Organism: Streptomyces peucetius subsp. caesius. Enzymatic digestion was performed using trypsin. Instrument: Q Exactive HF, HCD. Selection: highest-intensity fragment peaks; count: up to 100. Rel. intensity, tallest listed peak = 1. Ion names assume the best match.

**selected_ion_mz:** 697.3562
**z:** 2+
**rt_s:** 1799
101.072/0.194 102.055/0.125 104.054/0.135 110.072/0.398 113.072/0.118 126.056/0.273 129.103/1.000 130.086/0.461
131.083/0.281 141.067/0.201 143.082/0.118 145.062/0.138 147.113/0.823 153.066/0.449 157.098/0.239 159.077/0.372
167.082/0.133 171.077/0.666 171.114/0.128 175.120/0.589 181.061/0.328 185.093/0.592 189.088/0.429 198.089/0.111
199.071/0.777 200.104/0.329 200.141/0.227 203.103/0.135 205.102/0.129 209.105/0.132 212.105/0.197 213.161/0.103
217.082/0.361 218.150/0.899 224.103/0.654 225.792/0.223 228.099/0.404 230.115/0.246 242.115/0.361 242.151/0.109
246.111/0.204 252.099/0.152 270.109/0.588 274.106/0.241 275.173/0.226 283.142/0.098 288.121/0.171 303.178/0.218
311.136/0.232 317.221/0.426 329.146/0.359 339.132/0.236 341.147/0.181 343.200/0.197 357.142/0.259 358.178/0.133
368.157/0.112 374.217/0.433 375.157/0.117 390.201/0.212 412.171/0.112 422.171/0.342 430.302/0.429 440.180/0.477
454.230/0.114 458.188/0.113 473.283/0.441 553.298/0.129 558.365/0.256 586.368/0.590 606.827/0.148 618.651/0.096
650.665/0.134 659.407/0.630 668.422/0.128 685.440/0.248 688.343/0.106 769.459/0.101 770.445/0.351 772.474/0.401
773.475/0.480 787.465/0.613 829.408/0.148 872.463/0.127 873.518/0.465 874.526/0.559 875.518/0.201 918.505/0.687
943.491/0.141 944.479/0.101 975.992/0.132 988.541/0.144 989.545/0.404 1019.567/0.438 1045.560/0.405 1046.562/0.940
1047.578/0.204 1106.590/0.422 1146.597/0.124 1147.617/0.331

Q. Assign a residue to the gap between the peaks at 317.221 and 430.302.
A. Difference 113.081, in line with leucine or isoleucine (L/I) (residue mass 113.084).

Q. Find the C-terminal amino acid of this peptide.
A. Lysine [K].

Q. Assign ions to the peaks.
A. 129.10 -> y1-H2O; 218.15 -> y2; 147.11 -> y1; 199.07 -> b2-H2O; 918.51 -> y8; 659.41 -> y6; 787.47 -> y7; 270.11 -> b3-H2O; 130.09 -> y1-NH3; 1019.57 -> y9; 189.09 -> a2; 430.30 -> y4; 317.22 -> y3; 1106.59 -> y10; 228.10 -> internal-SAS-H2O; 217.08 -> b2; 770.45 -> y7-NH3; 357.14 -> b4-H2O; 558.37 -> y5; 200.14 -> y2-H2O; 246.11 -> internal-SAS; 343.20 -> internal-TQL; 101.07 -> immonium Q; 288.12 -> b3; 104.05 -> immonium M; 102.06 -> a1; 375.16 -> b4; 458.19 -> b5-H2O; 688.34 -> p-H2O^2; 769.46 -> y7-H2O

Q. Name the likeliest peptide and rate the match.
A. {"ESASTMQTQLVAK": 0.99}

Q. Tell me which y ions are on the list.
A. y1, y2, y3, y4, y5, y6, y7, y8, y9 and y10.

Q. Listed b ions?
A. b2, b3 and b4.

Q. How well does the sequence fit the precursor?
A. Theoretical m/z = 697.3532, thus error = +4.3 ppm.

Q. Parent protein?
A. Tellurite resistance TerB family protein (OGH68_17955, A0ABY6I864), residues 9 to 21.